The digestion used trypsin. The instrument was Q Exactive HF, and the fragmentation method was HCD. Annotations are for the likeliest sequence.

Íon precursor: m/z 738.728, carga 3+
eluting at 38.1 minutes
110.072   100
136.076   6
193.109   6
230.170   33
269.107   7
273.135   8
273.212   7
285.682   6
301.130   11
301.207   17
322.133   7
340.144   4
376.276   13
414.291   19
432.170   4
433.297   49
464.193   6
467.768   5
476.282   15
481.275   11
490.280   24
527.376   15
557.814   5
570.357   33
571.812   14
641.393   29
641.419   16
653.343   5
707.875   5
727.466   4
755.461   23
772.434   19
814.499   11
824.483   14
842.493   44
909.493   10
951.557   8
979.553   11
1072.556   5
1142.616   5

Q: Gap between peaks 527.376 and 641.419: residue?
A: The interval measures 114.043 and matches asparagine (N), residue mass 114.043.

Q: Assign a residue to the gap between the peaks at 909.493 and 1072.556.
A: It works out to 163.063, which fits tyrosine (Y) (residue mass 163.063).

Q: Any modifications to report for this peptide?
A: Modified: yes (a TMT 6/10/11-plex tag on the N-terminus and a TMT 6/10/11-plex tag on K15).

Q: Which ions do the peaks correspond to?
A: imm H (110.072), imm Y (136.076), cleaved tag (230.170), internal-HM (269.107), internal-HY-CO (273.135), a1+ (273.212), y3++ (285.682), internal-HY (301.130), b1+ (301.207), internal-HMA (340.144), y1+ (376.276), b2+ (414.291), internal-YHM (432.170), y2+ (433.297), internal-HYY (464.193), b7-H2O++ (481.275), b7++ (490.280), b3+ (527.376), y3+ (570.357), b8++ (571.812), y4+ (641.393), b4+ (641.419), b9++ (653.343), a5+ (727.466), b5+ (755.461), y5+ (772.434), a6+ (814.499), b6-H2O+ (824.483), b6+ (842.493), y6+ (909.493), a7+ (951.557), b7+ (979.553), y7+ (1072.556), b8+ (1142.616)

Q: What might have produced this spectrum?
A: (tmt)-ALLNNSHYYHMAHGK(tmt), very high